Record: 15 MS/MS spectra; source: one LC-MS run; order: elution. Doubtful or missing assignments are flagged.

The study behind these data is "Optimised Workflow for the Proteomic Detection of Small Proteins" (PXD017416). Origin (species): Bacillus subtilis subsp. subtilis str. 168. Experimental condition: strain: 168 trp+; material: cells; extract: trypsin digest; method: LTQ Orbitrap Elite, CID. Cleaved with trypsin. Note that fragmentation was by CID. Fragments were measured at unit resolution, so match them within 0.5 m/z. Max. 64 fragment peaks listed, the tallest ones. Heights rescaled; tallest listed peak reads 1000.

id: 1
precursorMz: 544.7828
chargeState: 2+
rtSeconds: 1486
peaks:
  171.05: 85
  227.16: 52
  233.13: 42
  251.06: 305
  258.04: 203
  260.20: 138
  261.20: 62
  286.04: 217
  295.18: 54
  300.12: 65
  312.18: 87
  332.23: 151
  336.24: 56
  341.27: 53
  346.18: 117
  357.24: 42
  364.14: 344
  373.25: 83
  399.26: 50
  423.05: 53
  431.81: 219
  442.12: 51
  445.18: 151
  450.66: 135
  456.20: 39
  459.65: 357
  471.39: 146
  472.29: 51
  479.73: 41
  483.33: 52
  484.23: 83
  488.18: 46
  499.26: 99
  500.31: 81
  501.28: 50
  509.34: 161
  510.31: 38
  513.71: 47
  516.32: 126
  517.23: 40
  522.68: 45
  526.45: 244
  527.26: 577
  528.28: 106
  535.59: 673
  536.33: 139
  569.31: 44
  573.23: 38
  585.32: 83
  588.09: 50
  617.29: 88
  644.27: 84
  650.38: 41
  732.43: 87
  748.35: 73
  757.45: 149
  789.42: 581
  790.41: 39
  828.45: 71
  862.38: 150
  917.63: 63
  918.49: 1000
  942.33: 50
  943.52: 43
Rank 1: AVEGN[Deamidated]TALANK (99%)
Assignments:
m/z 171.05: b(2)
m/z 261.20: y(2)
m/z 300.12: b(3)
m/z 332.23: y(3)
m/z 357.24: b(4)
m/z 445.18: y(4)
m/z 459.65: y(9)++
m/z 499.26: y(5)-NH3
m/z 509.34: y(10)++
m/z 516.32: y(5)
m/z 517.23: y(5) M+1
m/z 535.59: p-H2O++
m/z 573.23: b(6)
m/z 617.29: y(6)
m/z 644.27: b(7)
m/z 732.43: y(7)
m/z 757.45: b(8)
m/z 789.42: y(8)
m/z 790.41: y(8) M+1
m/z 828.45: b(9)
m/z 918.49: y(9)
m/z 942.33: b(10)

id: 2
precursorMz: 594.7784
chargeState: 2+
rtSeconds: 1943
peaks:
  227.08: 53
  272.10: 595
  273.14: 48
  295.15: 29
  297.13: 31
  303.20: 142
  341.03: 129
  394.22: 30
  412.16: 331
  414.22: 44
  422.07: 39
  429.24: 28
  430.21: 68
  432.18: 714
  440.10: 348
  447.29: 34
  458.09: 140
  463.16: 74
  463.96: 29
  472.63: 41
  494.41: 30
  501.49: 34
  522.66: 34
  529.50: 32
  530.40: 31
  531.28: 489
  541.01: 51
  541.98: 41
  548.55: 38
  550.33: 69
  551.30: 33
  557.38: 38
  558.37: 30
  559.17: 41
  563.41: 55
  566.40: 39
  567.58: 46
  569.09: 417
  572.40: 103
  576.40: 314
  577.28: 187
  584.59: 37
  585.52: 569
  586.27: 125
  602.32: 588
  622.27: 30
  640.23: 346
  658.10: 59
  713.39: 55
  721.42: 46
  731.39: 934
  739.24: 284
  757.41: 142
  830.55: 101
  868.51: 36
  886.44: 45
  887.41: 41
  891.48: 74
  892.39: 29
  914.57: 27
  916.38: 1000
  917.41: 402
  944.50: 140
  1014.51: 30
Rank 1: EN[Deamidated]GGVEAVEQR (98%)
Assignments:
m/z 227.08: b(2)-H2O
m/z 303.20: y(2)
m/z 341.03: b(4)-H2O
m/z 414.22: y(3)-H2O
m/z 430.21: a(5)
m/z 432.18: y(3)
m/z 458.09: b(5)
m/z 531.28: y(4)
m/z 585.52: p-H2O++
m/z 602.32: y(5)
m/z 640.23: b(7)-H2O
m/z 713.39: y(6)-H2O
m/z 731.39: y(6)
m/z 739.24: b(8)-H2O
m/z 757.41: b(8)
m/z 830.55: y(7)
m/z 886.44: b(9)
m/z 944.50: y(9)
m/z 1014.51: b(10)

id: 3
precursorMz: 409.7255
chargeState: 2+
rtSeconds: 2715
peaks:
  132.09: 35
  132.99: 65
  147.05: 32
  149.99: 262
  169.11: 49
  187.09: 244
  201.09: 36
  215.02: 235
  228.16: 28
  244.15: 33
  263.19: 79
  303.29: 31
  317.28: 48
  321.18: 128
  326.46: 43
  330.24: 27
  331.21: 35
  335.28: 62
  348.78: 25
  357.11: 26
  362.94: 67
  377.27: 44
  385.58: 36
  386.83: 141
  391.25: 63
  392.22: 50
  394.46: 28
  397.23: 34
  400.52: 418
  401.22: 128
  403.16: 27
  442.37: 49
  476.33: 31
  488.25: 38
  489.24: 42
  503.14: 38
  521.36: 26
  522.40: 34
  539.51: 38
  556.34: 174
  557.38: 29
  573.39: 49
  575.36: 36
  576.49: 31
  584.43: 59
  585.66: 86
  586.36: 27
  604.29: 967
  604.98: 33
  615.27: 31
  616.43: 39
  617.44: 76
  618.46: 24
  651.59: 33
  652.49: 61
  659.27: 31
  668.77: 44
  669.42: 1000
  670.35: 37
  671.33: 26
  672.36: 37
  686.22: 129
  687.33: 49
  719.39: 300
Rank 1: VDKVNIM (99%)
Assignments:
m/z 132.09: y(1)-H2O
m/z 149.99: y(1)
m/z 187.09: a(2)
m/z 215.02: b(2)
m/z 263.19: y(2)
m/z 377.27: y(3)
m/z 400.52: p-H2O++
m/z 442.37: b(4)
m/z 476.33: y(4)
m/z 556.34: b(5)
m/z 557.38: b(5) M+1
m/z 604.29: y(5)
m/z 669.42: b(6)
m/z 670.35: b(6) M+1
m/z 719.39: y(6)

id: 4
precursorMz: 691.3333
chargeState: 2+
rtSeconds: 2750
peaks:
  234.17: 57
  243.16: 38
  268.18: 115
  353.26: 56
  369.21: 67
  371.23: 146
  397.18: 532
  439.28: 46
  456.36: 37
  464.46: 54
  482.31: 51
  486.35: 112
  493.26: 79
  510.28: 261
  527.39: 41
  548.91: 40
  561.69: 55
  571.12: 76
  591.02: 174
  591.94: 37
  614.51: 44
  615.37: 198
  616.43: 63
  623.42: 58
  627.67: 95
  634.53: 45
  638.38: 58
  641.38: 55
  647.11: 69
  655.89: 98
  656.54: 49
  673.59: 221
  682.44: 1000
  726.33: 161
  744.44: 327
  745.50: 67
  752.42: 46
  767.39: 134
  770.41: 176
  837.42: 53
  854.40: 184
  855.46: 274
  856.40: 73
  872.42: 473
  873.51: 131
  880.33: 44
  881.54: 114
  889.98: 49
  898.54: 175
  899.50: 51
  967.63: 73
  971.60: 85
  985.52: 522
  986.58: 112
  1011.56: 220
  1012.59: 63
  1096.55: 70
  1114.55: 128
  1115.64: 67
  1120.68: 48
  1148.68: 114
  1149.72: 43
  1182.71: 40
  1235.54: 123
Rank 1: [Delta:H(2)C(2)]-AGLELQEEDHSK (85%); another sequence or form (15%)
Assignments:
m/z 234.17: y(2)
m/z 268.18: b(3)
m/z 353.26: y(3)-H2O
m/z 369.21: a(4)
m/z 371.23: y(3)
m/z 397.18: b(4)
m/z 482.31: a(5)
m/z 486.35: y(4)
m/z 510.28: b(5)
m/z 614.51: y(10)++
m/z 615.37: y(5)
m/z 616.43: y(5) M+1
m/z 638.38: b(6)
m/z 682.44: p-H2O++
m/z 726.33: y(6)-H2O
m/z 744.44: y(6)
m/z 745.50: y(6) M+1
m/z 767.39: b(7)
m/z 854.40: y(7)-H2O
m/z 855.46: y(7)-NH3
m/z 856.40: y(7)-NH3 M+1
m/z 872.42: y(7)
m/z 873.51: y(7) M+1
m/z 967.63: y(8)-H2O
m/z 985.52: y(8)
m/z 986.58: y(8) M+1
m/z 1011.56: b(9)
m/z 1012.59: b(9) M+1
m/z 1096.55: y(9)-H2O
m/z 1114.55: y(9)
m/z 1115.64: y(9) M+1
m/z 1148.68: b(10)
m/z 1149.72: b(10) M+1
m/z 1235.54: b(11)

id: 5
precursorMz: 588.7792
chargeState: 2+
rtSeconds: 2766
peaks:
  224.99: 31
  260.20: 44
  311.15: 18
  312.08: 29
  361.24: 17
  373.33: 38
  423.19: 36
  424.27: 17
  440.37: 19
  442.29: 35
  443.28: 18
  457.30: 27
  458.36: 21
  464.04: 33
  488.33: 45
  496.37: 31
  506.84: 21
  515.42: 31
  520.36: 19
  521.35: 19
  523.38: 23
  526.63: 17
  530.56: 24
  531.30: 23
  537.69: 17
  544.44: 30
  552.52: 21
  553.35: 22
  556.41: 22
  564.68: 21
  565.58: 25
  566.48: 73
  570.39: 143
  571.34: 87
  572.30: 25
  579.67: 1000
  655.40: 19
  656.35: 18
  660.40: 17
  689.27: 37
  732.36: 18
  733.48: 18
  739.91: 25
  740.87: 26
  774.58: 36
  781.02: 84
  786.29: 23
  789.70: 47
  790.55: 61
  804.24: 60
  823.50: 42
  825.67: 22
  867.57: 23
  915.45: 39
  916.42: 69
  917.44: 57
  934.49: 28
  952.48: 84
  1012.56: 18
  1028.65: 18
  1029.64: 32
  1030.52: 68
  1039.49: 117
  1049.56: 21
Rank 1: HSEYGN[Deamidated]DLLK (98%)
Assignments:
m/z 260.20: y(2)
m/z 373.33: y(3)
m/z 488.33: y(4)
m/z 579.67: p-H2O++
m/z 689.27: b(6)
m/z 786.29: b(7)-H2O
m/z 804.24: b(7)
m/z 823.50: y(7)
m/z 934.49: y(8)-H2O
m/z 952.48: y(8)
m/z 1030.52: b(9)
m/z 1039.49: y(9)

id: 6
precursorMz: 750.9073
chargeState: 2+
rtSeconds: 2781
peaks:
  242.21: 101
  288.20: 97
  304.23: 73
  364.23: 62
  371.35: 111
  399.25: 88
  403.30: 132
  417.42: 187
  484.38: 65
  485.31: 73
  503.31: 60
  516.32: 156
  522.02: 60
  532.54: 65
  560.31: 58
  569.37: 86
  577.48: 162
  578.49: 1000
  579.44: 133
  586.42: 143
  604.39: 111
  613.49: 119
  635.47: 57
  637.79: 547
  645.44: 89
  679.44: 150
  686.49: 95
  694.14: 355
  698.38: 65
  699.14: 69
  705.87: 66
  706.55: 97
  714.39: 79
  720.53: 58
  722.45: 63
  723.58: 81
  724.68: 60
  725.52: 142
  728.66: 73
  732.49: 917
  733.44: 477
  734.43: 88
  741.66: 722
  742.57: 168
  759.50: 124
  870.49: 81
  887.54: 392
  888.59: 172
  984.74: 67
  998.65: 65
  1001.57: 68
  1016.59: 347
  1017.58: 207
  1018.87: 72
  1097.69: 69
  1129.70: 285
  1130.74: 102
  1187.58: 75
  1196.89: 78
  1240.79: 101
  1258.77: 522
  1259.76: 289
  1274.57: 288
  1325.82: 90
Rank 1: LKELEQNEIVER as its M+1 isotope (99%)
Assignments:
m/z 242.21: b(2)
m/z 304.23: y(2)
m/z 371.35: b(3)
m/z 403.30: y(3)
m/z 484.38: b(4)
m/z 516.32: y(4)
m/z 613.49: b(5)
m/z 645.44: y(5)
m/z 694.14: y(11)++
m/z 723.58: b(6)-H2O
m/z 741.66: p-H2O++
m/z 759.50: y(6)
m/z 870.49: y(7)-NH3
m/z 887.54: y(7)
m/z 888.59: y(7) M+1
m/z 984.74: b(8)
m/z 998.65: y(8)-H2O
m/z 1016.59: y(8)
m/z 1017.58: y(8) M+1
m/z 1097.69: b(9)
m/z 1129.70: y(9)
m/z 1130.74: y(9) M+1
m/z 1196.89: b(10)
m/z 1240.79: y(10)-H2O
m/z 1258.77: y(10)
m/z 1259.76: y(10) M+1
m/z 1325.82: b(11)

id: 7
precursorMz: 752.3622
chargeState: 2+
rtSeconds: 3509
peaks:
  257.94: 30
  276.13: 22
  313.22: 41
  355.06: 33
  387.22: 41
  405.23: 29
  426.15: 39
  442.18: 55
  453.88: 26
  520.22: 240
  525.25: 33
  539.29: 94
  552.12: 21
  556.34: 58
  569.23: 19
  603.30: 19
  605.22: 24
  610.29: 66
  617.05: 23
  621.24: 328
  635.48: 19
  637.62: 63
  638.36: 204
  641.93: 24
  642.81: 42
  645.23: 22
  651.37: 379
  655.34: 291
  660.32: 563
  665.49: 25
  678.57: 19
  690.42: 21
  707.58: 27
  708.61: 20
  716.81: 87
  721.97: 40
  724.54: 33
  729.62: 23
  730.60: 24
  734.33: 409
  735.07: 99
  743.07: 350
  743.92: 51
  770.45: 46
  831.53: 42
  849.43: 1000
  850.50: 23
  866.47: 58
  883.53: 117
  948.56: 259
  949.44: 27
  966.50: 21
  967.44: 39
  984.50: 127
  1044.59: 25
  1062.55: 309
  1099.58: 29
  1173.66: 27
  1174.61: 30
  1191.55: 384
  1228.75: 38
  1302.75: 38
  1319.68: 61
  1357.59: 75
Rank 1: ALQENVDLTDEEK (99%)
Assignments:
m/z 276.13: y(2)
m/z 313.22: b(3)
m/z 387.22: y(3)-H2O
m/z 405.23: y(3)
m/z 442.18: b(4)
m/z 520.22: y(4)
m/z 539.29: b(5)-NH3
m/z 556.34: b(5)
m/z 603.30: y(5)-H2O
m/z 621.24: y(5)
m/z 638.36: b(6)-NH3
m/z 651.37: y(11)-H2O++
m/z 655.34: b(6)
m/z 660.32: y(11)++
m/z 716.81: y(12)++
m/z 734.33: y(6)
m/z 743.07: p-H2O++
m/z 770.45: b(7)
m/z 849.43: y(7)
m/z 850.50: y(7) M+1
m/z 866.47: b(8)-NH3
m/z 883.53: b(8)
m/z 948.56: y(8)
m/z 949.44: y(8) M+1
m/z 966.50: b(9)-H2O
m/z 967.44: b(9)-NH3
m/z 984.50: b(9)
m/z 1044.59: y(9)-H2O
m/z 1062.55: y(9)
m/z 1099.58: b(10)
m/z 1174.61: y(10)-NH3
m/z 1191.55: y(10)
m/z 1319.68: y(11)
m/z 1357.59: b(12)

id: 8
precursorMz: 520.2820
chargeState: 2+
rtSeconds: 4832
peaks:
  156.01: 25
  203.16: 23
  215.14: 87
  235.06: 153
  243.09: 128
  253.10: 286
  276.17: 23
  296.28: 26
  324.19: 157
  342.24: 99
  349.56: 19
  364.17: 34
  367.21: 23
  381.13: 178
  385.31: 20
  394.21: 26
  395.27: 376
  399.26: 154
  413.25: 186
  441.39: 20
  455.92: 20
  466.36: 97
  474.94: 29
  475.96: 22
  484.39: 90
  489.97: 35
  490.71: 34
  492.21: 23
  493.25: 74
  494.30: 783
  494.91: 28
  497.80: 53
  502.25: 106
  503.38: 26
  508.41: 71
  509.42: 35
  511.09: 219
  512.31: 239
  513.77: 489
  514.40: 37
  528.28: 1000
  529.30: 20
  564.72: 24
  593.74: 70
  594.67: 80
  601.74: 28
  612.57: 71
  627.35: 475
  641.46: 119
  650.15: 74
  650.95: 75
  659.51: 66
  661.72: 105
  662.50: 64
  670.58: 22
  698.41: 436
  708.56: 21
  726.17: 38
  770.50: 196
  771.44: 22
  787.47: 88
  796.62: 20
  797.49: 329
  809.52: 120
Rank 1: EIVAVFQPH (99%)
Assignments:
m/z 156.01: y(1)
m/z 215.14: a(2)
m/z 235.06: y(2)-H2O
m/z 243.09: b(2)
m/z 253.10: y(2)
m/z 324.19: b(3)-H2O
m/z 342.24: b(3)
m/z 364.17: y(3)-NH3
m/z 381.13: y(3)
m/z 385.31: a(4)
m/z 395.27: b(4)-H2O
m/z 399.26: y(7)++
m/z 413.25: b(4)
m/z 494.30: b(5)-H2O
m/z 512.31: b(5)
m/z 528.28: y(4)
m/z 529.30: y(4) M+1
m/z 627.35: y(5)
m/z 641.46: b(6)-H2O
m/z 659.51: b(6)
m/z 698.41: y(6)
m/z 770.50: b(7)-NH3
m/z 771.44: b(7)-NH3 M+1
m/z 787.47: b(7)
m/z 797.49: y(7)

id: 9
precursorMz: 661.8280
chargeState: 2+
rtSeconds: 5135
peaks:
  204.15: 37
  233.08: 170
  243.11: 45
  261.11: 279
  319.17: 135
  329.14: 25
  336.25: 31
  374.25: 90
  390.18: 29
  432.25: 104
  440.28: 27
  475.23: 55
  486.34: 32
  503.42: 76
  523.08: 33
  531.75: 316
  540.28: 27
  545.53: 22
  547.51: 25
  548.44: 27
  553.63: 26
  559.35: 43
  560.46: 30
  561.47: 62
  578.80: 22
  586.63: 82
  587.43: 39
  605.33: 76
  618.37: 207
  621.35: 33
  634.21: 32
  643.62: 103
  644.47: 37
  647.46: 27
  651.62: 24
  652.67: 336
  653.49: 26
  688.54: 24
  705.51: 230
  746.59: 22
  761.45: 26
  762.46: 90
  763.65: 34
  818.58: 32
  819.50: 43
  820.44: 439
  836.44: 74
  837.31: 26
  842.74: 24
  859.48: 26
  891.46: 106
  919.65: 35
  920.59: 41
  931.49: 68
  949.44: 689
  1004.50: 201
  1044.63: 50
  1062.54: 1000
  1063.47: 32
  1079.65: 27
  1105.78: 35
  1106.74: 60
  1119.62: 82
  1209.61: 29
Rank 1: LFIEDSGELN[Deamidated]GK (99%)
Assignments:
m/z 204.15: y(2)
m/z 233.08: a(2)
m/z 243.11: b(2)-H2O
m/z 261.11: b(2)
m/z 319.17: y(3)
m/z 374.25: b(3)
m/z 432.25: y(4)
m/z 503.42: b(4)
m/z 531.75: y(10)++
m/z 561.47: y(5)
m/z 605.33: y(11)++
m/z 618.37: b(5) or y(6)
m/z 652.67: p-H2O++
m/z 705.51: y(7) or b(6)
m/z 762.46: b(7)
m/z 763.65: b(7) M+1
m/z 820.44: y(8)
m/z 891.46: b(8)
m/z 931.49: y(9)-H2O
m/z 949.44: y(9)
m/z 1004.50: b(9)
m/z 1044.63: y(10)-H2O
m/z 1062.54: y(10)
m/z 1063.47: y(10) M+1
m/z 1119.62: b(10)
m/z 1209.61: y(11)

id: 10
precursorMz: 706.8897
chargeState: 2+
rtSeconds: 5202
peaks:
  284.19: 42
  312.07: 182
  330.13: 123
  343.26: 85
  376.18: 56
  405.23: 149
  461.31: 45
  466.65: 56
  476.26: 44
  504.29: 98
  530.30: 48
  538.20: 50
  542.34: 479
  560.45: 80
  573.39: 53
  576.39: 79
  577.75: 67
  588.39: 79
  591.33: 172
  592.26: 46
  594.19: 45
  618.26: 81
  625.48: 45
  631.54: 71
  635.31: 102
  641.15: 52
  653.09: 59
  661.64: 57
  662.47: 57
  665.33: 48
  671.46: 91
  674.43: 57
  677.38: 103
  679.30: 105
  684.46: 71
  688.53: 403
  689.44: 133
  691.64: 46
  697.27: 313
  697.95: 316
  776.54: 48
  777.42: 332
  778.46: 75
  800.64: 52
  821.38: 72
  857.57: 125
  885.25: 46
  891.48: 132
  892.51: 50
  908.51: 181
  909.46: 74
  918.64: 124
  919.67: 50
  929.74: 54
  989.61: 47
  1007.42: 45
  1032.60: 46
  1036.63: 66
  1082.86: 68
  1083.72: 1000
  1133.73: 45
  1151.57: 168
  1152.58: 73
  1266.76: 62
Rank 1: GSGGAPEGVLSAVALK (99%)
Assignments:
m/z 312.07: b(5)-H2O
m/z 330.13: b(5)
m/z 538.20: b(7)-H2O
m/z 542.34: y(11)++
m/z 588.39: y(6)
m/z 635.31: y(14)++
m/z 697.95: p-H2O++
m/z 800.64: y(8)
m/z 857.57: y(9)
m/z 1083.72: y(11)
m/z 1266.76: b(15)

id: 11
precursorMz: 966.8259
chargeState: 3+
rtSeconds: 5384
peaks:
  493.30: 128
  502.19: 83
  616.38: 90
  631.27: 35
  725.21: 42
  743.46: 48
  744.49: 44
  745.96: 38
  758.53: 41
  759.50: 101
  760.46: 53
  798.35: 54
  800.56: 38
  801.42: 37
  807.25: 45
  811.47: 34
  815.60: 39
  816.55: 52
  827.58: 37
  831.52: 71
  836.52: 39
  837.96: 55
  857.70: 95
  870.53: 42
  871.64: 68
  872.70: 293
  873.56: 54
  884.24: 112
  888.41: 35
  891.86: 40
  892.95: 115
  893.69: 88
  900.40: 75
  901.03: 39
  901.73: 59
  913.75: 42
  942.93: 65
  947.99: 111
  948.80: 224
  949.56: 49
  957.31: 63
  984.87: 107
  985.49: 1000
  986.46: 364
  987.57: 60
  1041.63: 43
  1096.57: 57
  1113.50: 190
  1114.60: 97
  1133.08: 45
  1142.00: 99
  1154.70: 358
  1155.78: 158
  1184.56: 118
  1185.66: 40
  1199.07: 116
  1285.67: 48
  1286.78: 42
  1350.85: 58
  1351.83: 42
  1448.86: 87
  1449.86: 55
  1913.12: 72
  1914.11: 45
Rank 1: LKNQC[Carbamidomethyl]VQLGIPVVYTAQPGSQNPDDR as its M+1 isotope (99%)
Assignments:
m/z 502.19: y(4)
m/z 616.38: y(5)
m/z 743.46: b(6)
m/z 807.25: b(14)++
m/z 831.52: y(7)
m/z 857.70: b(15)++
m/z 870.53: y(8)-H2O
m/z 871.64: b(7)
m/z 872.70: y(16)++
m/z 884.24: b(16)-H2O++
m/z 888.41: y(8)
m/z 892.95: b(16)++
m/z 947.99: b(17)-H2O++
m/z 985.49: y(9)
m/z 986.46: y(9) M+1
m/z 1041.63: b(9)
m/z 1096.57: y(10)-NH3
m/z 1113.50: y(10)
m/z 1114.60: y(10) M+1
m/z 1142.00: b(21)++
m/z 1154.70: b(10)
m/z 1155.78: b(10) M+1
m/z 1184.56: y(11)
m/z 1185.66: y(11) M+1
m/z 1285.67: y(12)
m/z 1286.78: y(12) M+1
m/z 1350.85: b(12)
m/z 1351.83: b(12) M+1
m/z 1448.86: y(13)
m/z 1913.12: b(17)

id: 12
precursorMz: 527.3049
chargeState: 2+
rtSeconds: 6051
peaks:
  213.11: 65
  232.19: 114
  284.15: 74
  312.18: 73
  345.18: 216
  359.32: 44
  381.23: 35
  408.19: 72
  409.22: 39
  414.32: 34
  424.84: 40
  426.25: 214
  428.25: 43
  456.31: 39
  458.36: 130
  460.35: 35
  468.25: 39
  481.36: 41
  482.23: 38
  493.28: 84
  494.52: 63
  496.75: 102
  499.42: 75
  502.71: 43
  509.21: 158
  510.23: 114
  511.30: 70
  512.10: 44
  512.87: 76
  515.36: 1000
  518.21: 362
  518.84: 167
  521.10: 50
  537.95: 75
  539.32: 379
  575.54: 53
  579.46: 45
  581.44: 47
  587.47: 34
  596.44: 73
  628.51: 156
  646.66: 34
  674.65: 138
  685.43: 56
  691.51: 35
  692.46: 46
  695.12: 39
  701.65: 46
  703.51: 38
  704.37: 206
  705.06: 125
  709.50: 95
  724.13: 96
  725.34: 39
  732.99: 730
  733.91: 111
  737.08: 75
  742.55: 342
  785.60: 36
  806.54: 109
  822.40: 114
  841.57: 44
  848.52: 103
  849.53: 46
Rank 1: [Delta:H(2)C(2)]-EGVNIGLIGR (85%); another sequence or form (15%)
Assignments:
m/z 213.11: b(2)
m/z 232.19: y(2)
m/z 284.15: a(3)
m/z 312.18: b(3)
m/z 345.18: y(3)
m/z 408.19: b(4)-H2O
m/z 426.25: b(4)
m/z 458.36: y(4)
m/z 515.36: y(5)
m/z 518.21: p-H2O++
m/z 539.32: b(5)
m/z 596.44: b(6)
m/z 628.51: y(6)
m/z 691.51: b(7)-H2O
m/z 692.46: b(7)-NH3
m/z 709.50: b(7)
m/z 742.55: y(7)
m/z 822.40: b(8)
m/z 841.57: y(8)

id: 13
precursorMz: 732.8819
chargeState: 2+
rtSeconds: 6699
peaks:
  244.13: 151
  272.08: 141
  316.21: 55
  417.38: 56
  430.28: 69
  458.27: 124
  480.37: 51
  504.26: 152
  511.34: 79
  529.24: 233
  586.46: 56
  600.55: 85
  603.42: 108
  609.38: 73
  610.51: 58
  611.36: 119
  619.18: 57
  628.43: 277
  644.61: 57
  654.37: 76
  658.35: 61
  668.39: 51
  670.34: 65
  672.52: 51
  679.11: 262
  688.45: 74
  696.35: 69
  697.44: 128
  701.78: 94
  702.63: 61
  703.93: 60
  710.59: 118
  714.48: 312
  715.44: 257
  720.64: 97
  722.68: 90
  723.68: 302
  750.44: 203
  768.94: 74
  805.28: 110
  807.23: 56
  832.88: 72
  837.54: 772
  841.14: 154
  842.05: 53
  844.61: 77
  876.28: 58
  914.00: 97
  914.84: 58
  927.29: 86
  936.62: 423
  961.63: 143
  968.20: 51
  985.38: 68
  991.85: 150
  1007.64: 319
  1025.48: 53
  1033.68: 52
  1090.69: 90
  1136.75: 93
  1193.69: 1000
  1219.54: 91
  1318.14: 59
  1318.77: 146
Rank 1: [Carbamidomethyl]-TLGEAVSFVEEVK (65%); another sequence or form (35%)
Assignments:
m/z 244.13: a(2)
m/z 430.28: a(4)
m/z 458.27: b(4)
m/z 504.26: y(4)
m/z 511.34: b(5)-H2O
m/z 529.24: b(5)
m/z 586.46: y(5)-NH3
m/z 603.42: y(5)
m/z 628.43: b(6)
m/z 697.44: b(7)-H2O
m/z 715.44: b(7)
m/z 723.68: p-H2O++
m/z 750.44: y(6)
m/z 837.54: y(7)
m/z 844.61: b(8)-H2O
m/z 936.62: y(8)
m/z 961.63: b(9)
m/z 1007.64: y(9)
m/z 1090.69: b(10)
m/z 1136.75: y(10)
m/z 1193.69: y(11)
m/z 1219.54: b(11)
m/z 1318.77: b(12)

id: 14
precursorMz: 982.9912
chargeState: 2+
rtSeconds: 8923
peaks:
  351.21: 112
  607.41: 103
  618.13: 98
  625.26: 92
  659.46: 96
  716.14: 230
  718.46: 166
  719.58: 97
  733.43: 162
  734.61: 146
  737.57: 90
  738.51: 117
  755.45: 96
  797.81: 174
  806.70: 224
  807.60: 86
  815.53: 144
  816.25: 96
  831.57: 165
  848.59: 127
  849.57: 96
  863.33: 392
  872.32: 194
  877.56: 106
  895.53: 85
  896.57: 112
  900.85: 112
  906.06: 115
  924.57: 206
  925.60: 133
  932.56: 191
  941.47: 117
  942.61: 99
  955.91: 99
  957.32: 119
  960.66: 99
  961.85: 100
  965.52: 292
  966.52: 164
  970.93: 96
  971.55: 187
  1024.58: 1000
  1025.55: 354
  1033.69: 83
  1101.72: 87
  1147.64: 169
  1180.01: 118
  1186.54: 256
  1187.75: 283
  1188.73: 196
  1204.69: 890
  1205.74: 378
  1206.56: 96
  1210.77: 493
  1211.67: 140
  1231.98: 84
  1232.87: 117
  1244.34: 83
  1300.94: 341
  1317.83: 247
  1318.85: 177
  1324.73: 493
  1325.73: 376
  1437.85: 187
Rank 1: LN[Deamidated]GELINWPESFNVFGK (75%); another sequence or form (25%)
Assignments:
m/z 351.21: y(3)
m/z 737.57: b(7)-H2O
m/z 738.51: b(7)-NH3
m/z 755.45: b(7)
m/z 924.57: b(8)-NH3
m/z 925.60: b(8)-NH3 M+1
m/z 941.47: b(8)
m/z 1024.58: y(9)
m/z 1025.55: y(9) M+1
m/z 1210.77: y(10)
m/z 1211.67: y(10) M+1
m/z 1324.73: y(11)
m/z 1325.73: y(11) M+1
m/z 1437.85: y(12)

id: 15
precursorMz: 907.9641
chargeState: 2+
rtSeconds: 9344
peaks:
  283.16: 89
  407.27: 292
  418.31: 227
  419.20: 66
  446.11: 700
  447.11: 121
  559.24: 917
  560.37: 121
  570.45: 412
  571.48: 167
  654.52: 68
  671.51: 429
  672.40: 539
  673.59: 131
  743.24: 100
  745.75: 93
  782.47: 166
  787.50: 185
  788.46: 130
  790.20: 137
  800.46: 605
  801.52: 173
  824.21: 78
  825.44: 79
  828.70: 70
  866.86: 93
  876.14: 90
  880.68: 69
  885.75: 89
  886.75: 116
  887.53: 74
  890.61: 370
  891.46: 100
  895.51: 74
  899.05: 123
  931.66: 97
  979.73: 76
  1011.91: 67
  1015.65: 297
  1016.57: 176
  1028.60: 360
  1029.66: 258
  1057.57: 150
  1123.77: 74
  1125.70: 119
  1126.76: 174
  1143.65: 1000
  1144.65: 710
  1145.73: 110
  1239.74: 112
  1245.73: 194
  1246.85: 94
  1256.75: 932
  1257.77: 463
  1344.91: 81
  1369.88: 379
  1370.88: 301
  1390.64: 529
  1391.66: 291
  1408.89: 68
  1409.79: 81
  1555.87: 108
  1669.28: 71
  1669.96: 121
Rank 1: [Delta:H(2)C(2)]-AANYLLDDIETYFLK (90%)
Assignments:
m/z 283.16: b(3)
m/z 407.27: y(3)
m/z 418.31: a(4)
m/z 446.11: b(4)
m/z 447.11: b(4) M+1
m/z 559.24: b(5)
m/z 560.37: b(5) M+1
m/z 570.45: y(4)
m/z 571.48: y(4) M+1
m/z 671.51: y(5)
m/z 672.40: b(6)
m/z 673.59: b(6) M+1
m/z 782.47: y(6)-H2O
m/z 787.50: b(7)
m/z 800.46: y(6)
m/z 801.52: y(6) M+1
m/z 824.21: y(13)++
m/z 895.51: y(7)-H2O
m/z 899.05: p-H2O++
m/z 1015.65: b(9)
m/z 1016.57: b(9) M+1
m/z 1028.60: y(8)
m/z 1029.66: y(8) M+1
m/z 1125.70: y(9)-H2O
m/z 1143.65: y(9)
m/z 1239.74: y(10)-NH3
m/z 1245.73: b(11)
m/z 1246.85: b(11) M+1
m/z 1256.75: y(10)
m/z 1257.77: y(10) M+1
m/z 1369.88: y(11)
m/z 1370.88: y(11) M+1
m/z 1408.89: b(12)
m/z 1555.87: b(13)